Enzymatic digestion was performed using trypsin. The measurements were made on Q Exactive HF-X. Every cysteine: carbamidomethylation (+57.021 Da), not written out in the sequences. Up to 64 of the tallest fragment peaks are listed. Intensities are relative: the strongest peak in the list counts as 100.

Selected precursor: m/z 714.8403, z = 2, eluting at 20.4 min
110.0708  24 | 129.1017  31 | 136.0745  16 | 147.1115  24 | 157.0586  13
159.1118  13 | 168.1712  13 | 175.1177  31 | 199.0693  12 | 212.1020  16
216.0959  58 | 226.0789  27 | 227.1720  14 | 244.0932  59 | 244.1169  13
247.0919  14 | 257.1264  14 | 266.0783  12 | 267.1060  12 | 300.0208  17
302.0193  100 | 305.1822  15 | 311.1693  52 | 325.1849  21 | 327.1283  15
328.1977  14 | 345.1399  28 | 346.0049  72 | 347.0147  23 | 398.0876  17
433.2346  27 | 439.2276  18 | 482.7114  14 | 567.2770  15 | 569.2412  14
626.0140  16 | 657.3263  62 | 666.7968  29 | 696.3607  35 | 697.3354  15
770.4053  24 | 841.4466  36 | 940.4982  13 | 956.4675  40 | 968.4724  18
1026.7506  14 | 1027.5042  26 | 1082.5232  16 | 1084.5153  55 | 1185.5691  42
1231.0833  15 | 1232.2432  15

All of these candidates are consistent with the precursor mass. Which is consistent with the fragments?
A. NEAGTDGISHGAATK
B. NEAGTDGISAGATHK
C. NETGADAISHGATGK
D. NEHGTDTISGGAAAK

The answer is C, NETGADAISHGATGK. Per candidate, the matched b and y ions number 5 for A, 5 for B, 11 for C and 3 for D.

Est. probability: 0.99
Annotation: y7 657.3263; b2 244.0932; a2 216.0959; y12 1084.5153; y13 1185.5691; y10 956.4675; y9 841.4466; y1-H2O 129.1017; b3 345.1399; b2-H2O 226.0789; y5 433.2346; y11 1027.5042; y8 770.4053; y1 147.1115; immonium H 110.0708; y3 305.1822; b3-H2O 327.1283